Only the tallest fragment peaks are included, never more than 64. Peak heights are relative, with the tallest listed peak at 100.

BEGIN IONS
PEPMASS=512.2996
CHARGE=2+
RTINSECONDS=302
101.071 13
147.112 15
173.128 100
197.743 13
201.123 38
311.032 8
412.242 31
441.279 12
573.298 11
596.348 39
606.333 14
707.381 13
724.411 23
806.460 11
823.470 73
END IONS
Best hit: TVVQHQLAK
Confidence: 99%
PTMs: none | Calculated mass: 1022.5873 Da | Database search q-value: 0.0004 | Protein: V-type ATP synthase alpha chain (atpA, A0A4P9CF48) | Residues: 240-248 | Organism: Eubacterium maltosivorans
Annotated peaks: 101.071: Imm-Q, 147.112: y1, 173.128: a2, 201.123: b2, 412.242: y7 2+, 441.279: y4-H2O, 596.348: y5, 707.381: y6-NH3, 724.411: y6, 806.460: b7, 823.470: y7

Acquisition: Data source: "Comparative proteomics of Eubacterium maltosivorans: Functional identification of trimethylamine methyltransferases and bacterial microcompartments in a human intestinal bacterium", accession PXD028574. The sample under study is from Eubacterium maltosivorans. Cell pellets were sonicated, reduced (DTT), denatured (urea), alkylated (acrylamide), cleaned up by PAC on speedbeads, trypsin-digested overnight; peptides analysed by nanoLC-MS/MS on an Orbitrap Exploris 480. Experimental condition: material: cells; medium: basal medium with 2.5 g/L peptone and 2.5 g/L yeast extract; time: late exponential phase. Cleaved with trypsin. MS2 spectra: HCD, acquired on Orbitrap Exploris 480.